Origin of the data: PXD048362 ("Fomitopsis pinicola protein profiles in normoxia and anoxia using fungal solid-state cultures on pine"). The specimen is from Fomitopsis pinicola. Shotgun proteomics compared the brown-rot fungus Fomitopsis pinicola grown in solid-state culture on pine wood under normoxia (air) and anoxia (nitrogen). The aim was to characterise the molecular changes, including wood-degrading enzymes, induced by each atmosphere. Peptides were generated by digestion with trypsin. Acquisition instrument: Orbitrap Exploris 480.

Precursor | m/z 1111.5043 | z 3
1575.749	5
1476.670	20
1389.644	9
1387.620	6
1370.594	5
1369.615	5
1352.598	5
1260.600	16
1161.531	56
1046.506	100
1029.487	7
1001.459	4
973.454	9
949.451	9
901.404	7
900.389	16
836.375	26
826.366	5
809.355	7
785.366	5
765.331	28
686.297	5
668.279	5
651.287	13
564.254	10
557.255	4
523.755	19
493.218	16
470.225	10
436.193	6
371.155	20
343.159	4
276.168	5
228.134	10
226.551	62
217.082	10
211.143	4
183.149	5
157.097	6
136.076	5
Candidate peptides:
- GVAYASNYGTSQSTPSGEVSEVDPLANSAGC(+57.02)TR (0.99)
Formula: C137H214N40O55S
Theoretical neutral mass: 3331.4899 Da
Share of listed intensity explained: 81%
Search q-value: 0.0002
Measured neutral mass: 3331.491 Da
Fragment assignments:
  1046.506 y10
  1161.531 y11
  765.331 y7
  836.375 y8
  1476.670 y14
  371.155 internal PSGE
  523.755 y10++
  1260.600 y12
  493.218 y4
  651.287 y6
  228.134 b3
  470.225 internal PSGEV
  564.254 y5
  217.082 internal SE
  973.454 y19++
  1389.644 y13
  949.451 y9
  1029.487 y10-NH3
  809.355 b8-NH3
  157.097 b2
  436.193 y3
  1387.620 b14
  826.366 b8
  1370.594 b14-NH3
  1369.615 b14-H2O
  1575.749 y15
  183.149 internal PL-CO
  136.076 imm. Y
  276.168 y2
  343.159 internal TPSG
  557.255 internal PSGEVS
  211.143 internal PL